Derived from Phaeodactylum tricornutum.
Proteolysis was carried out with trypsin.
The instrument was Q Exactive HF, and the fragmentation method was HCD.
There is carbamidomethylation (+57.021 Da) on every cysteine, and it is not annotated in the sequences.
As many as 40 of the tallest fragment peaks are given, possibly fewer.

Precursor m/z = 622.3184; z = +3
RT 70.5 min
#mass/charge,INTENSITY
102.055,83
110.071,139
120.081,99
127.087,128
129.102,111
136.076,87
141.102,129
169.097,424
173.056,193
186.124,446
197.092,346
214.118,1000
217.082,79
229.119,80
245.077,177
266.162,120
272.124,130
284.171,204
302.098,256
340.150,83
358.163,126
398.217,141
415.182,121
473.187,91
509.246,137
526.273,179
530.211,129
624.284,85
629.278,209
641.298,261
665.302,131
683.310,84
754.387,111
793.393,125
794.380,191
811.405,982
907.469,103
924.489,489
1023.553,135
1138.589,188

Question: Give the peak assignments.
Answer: 284.17 = y2 +HK | 398.22 = y3 +N | 526.27 = y4 +Q | 641.30 = y5 +D | 754.39 = y6 +L | 811.41 = y7 +G | 924.49 = y8 +I | 1023.55 = y9 +V | 1138.59 = y10 +D | 214.12 = b2 +VN | 129.10 = y1-H2O | 266.16 = y2-H2O | 509.25 = y4-NH3 | 624.28 = y5-NH3 | 793.39 = y7-H2O | 794.38 = y7-NH3 | 907.47 = y8-NH3 | 197.09 = b2-NH3 | 186.12 = a2 | 173.06 = internal-GD | 217.08 = internal-DE-CO | 229.12 = internal-LD | 245.08 = internal-DE | 272.12 = internal-VGD | 302.10 = internal-GDE | 340.15 = internal-DEL-H2O | 358.16 = internal-DEL | 415.18 = internal-GDEL | 473.19 = internal-DELD | 102.06 = immonium E | 110.07 = immonium H

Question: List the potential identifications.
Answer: VNVGDELDVIGLDQNHK (confident)

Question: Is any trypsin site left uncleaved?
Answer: Missed cleavages: none.

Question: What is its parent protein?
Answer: Elongation factor Tu, chloroplastic (TufA, B7GA11), residues 269 to 285.

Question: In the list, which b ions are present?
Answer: b2.

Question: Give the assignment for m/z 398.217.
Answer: The peak at m/z 398.217 is the ion y3, which here means the last 3 residues (NHK), charge 1+.